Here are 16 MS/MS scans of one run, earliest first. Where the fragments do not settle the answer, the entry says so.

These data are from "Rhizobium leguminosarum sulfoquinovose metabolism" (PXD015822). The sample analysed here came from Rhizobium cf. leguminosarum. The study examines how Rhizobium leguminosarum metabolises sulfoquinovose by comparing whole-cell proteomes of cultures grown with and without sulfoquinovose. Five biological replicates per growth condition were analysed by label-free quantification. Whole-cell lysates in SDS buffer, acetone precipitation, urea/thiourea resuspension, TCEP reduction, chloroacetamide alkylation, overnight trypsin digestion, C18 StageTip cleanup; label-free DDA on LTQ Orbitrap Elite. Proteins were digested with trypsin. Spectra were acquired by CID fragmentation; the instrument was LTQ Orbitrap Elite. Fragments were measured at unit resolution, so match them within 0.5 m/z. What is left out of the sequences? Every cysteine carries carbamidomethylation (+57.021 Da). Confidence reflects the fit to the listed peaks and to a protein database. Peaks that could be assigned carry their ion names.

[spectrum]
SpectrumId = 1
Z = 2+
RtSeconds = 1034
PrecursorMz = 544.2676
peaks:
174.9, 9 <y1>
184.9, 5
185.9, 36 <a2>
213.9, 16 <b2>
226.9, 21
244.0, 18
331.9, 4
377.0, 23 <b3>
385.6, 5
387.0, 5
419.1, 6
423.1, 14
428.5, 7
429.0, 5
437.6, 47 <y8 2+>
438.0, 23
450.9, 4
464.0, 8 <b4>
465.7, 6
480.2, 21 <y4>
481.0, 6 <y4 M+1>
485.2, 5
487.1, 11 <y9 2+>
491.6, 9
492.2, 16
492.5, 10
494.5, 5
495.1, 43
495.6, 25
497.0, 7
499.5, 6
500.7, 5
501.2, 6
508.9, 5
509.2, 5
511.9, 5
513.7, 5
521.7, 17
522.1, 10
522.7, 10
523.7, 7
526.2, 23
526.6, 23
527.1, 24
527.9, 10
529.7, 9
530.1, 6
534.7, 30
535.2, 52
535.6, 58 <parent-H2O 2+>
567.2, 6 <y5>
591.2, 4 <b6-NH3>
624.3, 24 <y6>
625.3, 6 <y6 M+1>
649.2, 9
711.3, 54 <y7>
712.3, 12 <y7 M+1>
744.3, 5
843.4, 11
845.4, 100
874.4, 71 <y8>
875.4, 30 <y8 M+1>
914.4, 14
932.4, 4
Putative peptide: NVYSGSPAHR (confidence 95%)
Formula: C46H70N16O15; Calculated mass: 1086.5207 Da; Intensity explained: 41%; Cleavages seen: 7 of 9

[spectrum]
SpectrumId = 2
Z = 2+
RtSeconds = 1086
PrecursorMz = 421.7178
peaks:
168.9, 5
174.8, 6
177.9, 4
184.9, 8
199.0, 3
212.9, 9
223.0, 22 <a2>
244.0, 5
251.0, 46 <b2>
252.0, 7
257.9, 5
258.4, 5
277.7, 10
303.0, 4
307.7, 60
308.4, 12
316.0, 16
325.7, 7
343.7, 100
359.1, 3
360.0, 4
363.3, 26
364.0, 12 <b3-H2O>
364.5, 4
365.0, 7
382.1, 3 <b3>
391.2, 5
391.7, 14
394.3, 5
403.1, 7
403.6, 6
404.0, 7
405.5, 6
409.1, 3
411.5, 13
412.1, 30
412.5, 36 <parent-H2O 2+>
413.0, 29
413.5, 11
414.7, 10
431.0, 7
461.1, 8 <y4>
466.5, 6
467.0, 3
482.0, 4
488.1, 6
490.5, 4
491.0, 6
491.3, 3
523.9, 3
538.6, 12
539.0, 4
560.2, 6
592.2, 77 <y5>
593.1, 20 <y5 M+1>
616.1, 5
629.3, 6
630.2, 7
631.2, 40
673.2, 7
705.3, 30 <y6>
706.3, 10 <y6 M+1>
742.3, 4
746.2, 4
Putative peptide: HLMNATR (confidence 25%) or another sequence or form (confidence 75%)

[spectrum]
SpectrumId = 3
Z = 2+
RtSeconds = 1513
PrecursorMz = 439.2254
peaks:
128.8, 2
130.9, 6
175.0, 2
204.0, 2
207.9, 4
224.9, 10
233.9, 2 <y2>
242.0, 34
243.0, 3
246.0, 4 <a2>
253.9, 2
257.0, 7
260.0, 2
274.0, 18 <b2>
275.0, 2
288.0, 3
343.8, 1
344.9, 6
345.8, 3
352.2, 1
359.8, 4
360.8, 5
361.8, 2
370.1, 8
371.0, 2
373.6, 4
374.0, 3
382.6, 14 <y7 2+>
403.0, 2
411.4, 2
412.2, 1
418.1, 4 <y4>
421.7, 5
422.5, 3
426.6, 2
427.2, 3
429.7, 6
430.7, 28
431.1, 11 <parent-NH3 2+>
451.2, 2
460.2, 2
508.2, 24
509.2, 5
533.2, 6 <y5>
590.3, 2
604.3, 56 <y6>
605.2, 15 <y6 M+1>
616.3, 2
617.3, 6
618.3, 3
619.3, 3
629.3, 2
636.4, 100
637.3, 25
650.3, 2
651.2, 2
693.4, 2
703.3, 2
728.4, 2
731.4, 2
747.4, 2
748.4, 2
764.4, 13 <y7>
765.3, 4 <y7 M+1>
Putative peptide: LCADALSK (confidence 90%)
Formula: C36H64N10O13S; Calculated mass: 876.4375 Da; Intensity explained: 29%; Cleavages seen: 5 of 7; From protein: Glycosyltransferase (ELI19_20845, A0ABD7PXP6)

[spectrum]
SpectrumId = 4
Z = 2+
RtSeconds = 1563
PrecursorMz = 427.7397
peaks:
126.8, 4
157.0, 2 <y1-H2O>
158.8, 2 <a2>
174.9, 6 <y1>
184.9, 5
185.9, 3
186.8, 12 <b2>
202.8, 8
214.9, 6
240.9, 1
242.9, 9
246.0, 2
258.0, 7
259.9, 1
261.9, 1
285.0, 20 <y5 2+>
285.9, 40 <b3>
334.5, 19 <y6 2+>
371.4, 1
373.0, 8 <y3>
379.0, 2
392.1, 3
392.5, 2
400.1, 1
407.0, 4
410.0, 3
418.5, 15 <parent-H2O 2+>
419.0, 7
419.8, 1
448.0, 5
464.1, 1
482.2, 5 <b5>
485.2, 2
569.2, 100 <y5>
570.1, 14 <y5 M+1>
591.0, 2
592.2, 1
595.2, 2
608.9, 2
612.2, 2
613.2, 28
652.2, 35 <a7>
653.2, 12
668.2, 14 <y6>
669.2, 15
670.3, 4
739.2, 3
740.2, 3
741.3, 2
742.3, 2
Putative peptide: GEVPVPTR (confidence 40%) or another sequence or form (confidence 60%)

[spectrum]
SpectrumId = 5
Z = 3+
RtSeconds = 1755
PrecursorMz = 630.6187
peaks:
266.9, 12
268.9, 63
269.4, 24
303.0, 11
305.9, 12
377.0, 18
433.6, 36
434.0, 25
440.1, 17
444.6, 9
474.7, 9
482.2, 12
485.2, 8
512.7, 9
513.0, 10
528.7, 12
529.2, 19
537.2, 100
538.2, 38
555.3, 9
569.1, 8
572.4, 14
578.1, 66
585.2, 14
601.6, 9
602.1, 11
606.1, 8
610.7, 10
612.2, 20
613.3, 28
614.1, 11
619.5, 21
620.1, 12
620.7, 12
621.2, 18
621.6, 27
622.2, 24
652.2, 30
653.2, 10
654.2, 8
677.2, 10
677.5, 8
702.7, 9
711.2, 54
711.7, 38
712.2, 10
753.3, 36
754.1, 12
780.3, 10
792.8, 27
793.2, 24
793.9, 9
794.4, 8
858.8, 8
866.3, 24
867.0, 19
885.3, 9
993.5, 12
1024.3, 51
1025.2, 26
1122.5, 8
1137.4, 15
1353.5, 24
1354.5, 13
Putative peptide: no peptide assigned

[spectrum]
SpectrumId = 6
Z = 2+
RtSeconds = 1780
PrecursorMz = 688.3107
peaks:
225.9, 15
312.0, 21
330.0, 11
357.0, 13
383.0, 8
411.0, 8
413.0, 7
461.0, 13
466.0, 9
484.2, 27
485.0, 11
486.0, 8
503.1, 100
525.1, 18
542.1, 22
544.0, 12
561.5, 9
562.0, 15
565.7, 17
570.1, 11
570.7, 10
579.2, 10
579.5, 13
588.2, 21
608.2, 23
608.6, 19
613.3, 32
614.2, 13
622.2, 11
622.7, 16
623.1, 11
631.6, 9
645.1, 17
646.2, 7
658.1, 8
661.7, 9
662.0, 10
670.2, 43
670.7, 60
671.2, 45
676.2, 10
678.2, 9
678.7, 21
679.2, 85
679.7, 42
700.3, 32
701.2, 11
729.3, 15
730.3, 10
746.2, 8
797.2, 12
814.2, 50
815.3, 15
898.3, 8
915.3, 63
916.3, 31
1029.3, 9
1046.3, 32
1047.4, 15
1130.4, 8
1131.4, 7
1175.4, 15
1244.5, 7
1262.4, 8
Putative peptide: no reliable match

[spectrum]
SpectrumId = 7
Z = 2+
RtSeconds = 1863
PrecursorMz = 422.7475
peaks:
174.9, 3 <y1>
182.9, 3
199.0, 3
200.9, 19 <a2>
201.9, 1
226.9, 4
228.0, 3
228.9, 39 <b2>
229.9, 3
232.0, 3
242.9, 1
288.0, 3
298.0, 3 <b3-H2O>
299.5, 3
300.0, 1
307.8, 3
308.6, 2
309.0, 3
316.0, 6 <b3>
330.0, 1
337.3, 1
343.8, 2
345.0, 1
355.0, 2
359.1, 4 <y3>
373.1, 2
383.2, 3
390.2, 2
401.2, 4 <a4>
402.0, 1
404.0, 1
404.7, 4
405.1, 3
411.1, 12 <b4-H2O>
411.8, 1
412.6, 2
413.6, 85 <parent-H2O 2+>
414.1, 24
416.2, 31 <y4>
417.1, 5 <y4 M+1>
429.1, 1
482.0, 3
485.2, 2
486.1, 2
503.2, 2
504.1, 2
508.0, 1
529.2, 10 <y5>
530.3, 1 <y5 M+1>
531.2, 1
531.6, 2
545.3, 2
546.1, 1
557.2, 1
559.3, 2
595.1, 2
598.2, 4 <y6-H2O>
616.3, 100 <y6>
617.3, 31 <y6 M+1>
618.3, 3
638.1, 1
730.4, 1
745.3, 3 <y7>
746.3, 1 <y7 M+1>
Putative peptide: VESIGALR (confidence 95%)
Formula: C36H65N11O12; Calculated mass: 843.4814 Da; Intensity explained: 76%; Cleavages seen: 6 of 7

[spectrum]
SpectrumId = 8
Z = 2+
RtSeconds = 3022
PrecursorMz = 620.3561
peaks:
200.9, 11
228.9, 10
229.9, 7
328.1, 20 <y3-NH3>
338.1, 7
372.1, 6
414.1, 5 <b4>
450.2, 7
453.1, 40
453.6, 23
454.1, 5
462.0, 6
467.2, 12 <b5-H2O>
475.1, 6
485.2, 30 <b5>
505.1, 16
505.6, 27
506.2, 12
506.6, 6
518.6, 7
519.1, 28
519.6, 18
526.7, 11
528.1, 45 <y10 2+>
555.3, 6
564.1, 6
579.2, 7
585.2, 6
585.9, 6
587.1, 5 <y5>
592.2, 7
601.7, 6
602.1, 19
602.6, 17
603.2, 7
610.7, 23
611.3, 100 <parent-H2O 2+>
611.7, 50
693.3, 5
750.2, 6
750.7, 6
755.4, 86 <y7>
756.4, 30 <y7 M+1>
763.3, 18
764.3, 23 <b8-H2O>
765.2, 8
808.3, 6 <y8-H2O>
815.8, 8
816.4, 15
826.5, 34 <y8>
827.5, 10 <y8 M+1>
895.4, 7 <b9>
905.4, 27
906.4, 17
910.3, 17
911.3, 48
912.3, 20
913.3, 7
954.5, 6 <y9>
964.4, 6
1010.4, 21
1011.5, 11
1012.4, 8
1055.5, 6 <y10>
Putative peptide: LATQAPAEILGR (confidence 95%)
Formula: C54H94N16O17; Calculated mass: 1238.6983 Da; Intensity explained: 39%; Cleavages seen: 6 of 11

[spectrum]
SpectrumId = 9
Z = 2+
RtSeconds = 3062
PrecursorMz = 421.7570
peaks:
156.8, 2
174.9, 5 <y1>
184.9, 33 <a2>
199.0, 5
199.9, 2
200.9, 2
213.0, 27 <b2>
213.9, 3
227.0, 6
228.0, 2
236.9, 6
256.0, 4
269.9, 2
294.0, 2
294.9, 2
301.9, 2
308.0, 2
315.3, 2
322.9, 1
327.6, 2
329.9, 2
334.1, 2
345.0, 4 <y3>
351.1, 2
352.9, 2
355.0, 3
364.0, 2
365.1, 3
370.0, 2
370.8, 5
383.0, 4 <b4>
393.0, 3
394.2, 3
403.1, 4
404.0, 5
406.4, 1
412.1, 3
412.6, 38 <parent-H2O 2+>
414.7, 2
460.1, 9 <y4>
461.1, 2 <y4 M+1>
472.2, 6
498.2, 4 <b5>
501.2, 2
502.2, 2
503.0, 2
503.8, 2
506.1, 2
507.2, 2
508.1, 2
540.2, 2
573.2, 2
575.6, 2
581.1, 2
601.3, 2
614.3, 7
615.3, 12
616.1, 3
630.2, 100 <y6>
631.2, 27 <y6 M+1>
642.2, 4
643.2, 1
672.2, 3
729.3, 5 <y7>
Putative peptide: LVGLDGIR (confidence 65%) or another sequence or form (confidence 35%)

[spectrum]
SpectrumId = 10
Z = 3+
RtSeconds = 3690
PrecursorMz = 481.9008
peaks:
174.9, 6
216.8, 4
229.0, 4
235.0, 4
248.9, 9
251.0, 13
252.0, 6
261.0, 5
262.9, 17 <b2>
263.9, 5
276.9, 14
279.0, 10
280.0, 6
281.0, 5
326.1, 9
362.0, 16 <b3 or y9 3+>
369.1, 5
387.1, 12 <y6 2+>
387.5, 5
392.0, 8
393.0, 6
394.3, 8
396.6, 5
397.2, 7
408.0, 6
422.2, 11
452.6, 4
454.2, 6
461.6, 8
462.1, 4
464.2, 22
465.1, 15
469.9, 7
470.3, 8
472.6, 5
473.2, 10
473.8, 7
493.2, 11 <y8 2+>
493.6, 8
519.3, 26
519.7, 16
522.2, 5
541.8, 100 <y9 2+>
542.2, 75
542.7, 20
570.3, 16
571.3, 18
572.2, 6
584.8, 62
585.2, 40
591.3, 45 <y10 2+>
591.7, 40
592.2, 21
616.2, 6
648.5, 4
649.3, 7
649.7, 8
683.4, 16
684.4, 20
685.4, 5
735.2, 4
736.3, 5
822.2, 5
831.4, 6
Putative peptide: FDVPPDFHIDNK (confidence 90%)
Formula: C67H94N16O20; Calculated mass: 1442.6830 Da; Intensity explained: 22%; Cleavages seen: 4 of 11

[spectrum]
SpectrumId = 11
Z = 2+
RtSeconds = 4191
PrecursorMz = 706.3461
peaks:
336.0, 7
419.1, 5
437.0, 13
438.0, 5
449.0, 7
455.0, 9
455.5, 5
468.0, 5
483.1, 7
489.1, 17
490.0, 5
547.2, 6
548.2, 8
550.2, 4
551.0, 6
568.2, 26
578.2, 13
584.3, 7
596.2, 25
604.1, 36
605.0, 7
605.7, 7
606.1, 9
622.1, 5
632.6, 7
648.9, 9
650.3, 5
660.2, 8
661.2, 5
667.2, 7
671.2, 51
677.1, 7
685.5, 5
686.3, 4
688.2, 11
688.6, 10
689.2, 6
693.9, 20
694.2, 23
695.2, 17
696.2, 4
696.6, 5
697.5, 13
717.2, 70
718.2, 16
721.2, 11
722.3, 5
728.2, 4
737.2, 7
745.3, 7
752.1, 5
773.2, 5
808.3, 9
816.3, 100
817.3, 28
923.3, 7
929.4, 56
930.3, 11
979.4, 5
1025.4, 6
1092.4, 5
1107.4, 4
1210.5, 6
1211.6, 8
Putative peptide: not identified

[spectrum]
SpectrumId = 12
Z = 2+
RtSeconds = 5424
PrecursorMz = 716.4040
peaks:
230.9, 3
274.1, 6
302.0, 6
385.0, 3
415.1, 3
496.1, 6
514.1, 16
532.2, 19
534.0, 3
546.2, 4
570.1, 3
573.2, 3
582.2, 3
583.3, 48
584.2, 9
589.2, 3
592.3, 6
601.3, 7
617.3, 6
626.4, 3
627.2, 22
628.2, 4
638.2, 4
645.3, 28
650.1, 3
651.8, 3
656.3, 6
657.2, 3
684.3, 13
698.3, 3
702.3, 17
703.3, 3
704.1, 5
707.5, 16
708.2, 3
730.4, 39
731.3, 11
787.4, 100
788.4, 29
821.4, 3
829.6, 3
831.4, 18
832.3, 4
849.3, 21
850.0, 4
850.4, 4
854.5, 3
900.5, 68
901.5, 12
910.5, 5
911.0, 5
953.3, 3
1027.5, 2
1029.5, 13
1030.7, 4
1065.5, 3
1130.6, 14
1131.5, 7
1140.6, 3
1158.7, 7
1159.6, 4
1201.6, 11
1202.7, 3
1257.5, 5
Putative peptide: no reliable match

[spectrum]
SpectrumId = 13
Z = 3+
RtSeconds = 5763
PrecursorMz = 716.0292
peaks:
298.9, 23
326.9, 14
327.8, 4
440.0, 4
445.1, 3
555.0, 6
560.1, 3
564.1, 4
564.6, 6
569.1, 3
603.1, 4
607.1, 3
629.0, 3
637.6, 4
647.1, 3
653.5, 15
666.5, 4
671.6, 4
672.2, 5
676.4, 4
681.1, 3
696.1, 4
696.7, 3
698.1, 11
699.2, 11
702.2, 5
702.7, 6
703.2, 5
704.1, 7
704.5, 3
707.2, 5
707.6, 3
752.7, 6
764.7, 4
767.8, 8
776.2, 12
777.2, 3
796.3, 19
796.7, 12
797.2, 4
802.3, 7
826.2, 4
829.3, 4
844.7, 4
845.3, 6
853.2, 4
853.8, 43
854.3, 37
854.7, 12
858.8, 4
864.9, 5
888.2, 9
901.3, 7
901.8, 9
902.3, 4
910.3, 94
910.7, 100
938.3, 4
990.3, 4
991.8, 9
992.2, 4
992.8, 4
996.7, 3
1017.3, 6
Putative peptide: no reliable match

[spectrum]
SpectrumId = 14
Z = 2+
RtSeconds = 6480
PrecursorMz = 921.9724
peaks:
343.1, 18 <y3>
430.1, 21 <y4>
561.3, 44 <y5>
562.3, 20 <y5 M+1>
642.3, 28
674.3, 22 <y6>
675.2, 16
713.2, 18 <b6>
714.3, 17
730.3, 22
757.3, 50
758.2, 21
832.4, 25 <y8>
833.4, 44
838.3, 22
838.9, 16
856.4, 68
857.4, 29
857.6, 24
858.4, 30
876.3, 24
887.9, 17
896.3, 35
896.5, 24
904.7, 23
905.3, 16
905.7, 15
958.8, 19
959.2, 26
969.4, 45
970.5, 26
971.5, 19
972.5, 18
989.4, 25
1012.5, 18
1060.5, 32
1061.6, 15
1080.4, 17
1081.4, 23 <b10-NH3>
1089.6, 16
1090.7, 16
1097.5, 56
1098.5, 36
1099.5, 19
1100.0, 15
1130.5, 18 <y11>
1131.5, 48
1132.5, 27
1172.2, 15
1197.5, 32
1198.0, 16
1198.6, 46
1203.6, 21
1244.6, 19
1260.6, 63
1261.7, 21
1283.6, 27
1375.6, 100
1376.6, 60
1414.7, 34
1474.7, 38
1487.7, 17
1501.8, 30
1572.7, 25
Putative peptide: NLEDQIANLSALMSAPR (confidence 65%) or another sequence or form (confidence 35%)

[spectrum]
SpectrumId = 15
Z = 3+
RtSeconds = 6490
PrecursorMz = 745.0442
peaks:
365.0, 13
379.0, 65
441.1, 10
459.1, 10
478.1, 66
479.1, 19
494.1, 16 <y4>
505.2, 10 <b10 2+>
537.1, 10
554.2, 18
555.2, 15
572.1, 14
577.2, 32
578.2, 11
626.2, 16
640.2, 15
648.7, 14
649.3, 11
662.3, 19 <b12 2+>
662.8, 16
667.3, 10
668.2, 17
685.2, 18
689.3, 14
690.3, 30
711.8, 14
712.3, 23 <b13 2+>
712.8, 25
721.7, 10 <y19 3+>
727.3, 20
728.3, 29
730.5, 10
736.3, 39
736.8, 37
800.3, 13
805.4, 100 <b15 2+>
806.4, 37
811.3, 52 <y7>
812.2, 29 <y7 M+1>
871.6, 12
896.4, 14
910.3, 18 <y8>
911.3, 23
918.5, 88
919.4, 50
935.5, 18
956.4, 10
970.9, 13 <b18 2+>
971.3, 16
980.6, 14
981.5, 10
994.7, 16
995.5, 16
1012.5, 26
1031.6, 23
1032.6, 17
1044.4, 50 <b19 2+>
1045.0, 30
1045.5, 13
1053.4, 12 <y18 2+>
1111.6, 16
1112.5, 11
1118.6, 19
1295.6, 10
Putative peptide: AGLKPPTTLEEWVADMEAFK (confidence 70%) or another sequence or form (confidence 30%)

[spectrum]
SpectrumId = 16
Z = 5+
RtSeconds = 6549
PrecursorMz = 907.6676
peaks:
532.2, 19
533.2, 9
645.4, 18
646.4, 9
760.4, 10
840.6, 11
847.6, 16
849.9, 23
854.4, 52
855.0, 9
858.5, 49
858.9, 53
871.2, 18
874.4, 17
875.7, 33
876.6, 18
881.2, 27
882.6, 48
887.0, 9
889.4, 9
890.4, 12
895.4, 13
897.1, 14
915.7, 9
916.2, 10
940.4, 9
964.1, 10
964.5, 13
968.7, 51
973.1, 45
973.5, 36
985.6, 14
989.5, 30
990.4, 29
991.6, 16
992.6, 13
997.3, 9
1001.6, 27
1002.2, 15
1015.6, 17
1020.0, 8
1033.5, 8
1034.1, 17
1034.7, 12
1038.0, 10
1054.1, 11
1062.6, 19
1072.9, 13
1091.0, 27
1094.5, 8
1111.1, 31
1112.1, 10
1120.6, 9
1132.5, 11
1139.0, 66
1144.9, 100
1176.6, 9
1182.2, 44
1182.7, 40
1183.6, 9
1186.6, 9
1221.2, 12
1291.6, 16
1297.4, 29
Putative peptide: not identified